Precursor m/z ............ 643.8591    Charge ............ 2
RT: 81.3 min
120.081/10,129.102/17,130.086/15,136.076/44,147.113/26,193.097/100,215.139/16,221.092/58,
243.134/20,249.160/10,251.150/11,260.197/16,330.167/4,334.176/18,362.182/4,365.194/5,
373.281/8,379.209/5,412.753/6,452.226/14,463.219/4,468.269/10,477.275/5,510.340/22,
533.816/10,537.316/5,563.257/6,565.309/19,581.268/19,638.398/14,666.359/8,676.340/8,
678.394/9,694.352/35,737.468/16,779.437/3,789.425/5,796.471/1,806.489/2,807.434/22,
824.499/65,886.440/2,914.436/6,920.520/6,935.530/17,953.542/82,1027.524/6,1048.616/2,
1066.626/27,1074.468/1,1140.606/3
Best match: GYIESVQHILK 0.99
Modifications: none | Monoisotopic mass: 1285.7030 Da | Precursor mass error: +0.5 ppm | Backbone bonds with an ion: 9 of 10 | Species: Homo sapiens | Observed mass: 1285.704 Da | Order not fixed by the main ion series: G1-Y2
Labelled peaks:
129.102: y1-H2O
130.086: y1-NH3
136.076: imm. Y
147.113: y1
193.097: a2
215.139: internal-IE-CO
221.092: b2
243.134: internal-IE
251.150: internal-HI
260.197: y2
330.167: internal-IES
334.176: b3
365.194: internal-VQH
373.281: y3
379.209: internal-QHI
412.753: y7 2+
452.226: internal-SVQH
463.219: b4
468.269: y8-H2O 2+
477.275: y8 2+
510.340: y4
533.816: y9 2+
638.398: y5
737.468: y6
806.489: y7-H2O
824.499: y7
886.440: a8
914.436: b8
935.530: y8-H2O
953.542: y8
1027.524: b9
1048.616: y9-H2O
1066.626: y9
1140.606: b10

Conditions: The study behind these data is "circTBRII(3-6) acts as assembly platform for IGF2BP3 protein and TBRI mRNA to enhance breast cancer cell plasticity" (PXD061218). Sample: Homo sapiens. Recorded for this sample: strain: MDA-MB-231; material: cell lysate; extract: RNA pull-down with biotinylated antisense probe, on-bead tryptic digest. Proteins were subjected to digestion with trypsin. Fragmentation by HCD; spectra measured on Orbitrap Exploris 480.